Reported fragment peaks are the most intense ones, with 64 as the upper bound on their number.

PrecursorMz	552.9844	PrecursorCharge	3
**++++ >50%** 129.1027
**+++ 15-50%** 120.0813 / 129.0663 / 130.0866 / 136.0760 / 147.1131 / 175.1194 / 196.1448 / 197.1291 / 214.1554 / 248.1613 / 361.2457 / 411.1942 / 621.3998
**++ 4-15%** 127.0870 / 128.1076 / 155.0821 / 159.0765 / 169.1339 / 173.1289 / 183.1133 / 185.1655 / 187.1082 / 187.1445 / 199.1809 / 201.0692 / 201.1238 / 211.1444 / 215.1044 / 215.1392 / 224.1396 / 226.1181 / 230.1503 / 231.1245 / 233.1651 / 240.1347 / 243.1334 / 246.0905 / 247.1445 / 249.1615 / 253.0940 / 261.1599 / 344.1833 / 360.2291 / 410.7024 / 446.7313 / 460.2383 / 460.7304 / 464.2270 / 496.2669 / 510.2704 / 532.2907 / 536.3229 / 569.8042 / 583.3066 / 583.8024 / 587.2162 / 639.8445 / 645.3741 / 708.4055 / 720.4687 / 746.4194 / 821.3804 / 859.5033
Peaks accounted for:
m/z 147.1131: y1
m/z 248.1613: y2
m/z 361.2457: y3
m/z 621.3998: y5
m/z 720.4687: y6
m/z 708.4055: y12^2
m/z 129.1027: y1-H2O
m/z 130.0866: y1-NH3
m/z 230.1503: y2-H2O
m/z 224.1396: b2-H2O
m/z 821.3804: b7-NH3
m/z 410.7024: b7-H2O^2
m/z 411.1942: b7-NH3^2
m/z 460.2383: b8-H2O^2
m/z 460.7304: b8-NH3^2
m/z 583.3066: b10-H2O^2
m/z 583.8024: b10-NH3^2
m/z 639.8445: b11-H2O^2
m/z 214.1554: a2
m/z 360.2291: internal-VFL
m/z 120.0813: imm F
Likeliest peptide: QISEKHDVVFLITK
Probability correct: 0.99
Molecular formula: C76H125N19O22 | Calculated monoisotopic mass: 1655.9247 Da | Bonds covered: 6 of 13 | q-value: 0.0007 | Stretches of unproven order: Q1-I2, S3-V8, F10-L11

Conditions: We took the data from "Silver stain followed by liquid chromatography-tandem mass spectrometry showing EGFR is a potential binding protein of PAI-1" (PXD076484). Material from Homo sapiens was analysed. Sample conditions: strain: Panc-1; material: pancreatic ductal adenocarcinoma cells; treatment: pull-down with bait Flag-PAI-1; extract: anti-Flag immunoprecipitate. The digest was prepared with trypsin. Fragmentation by HCD; spectra measured on Q Exactive Plus.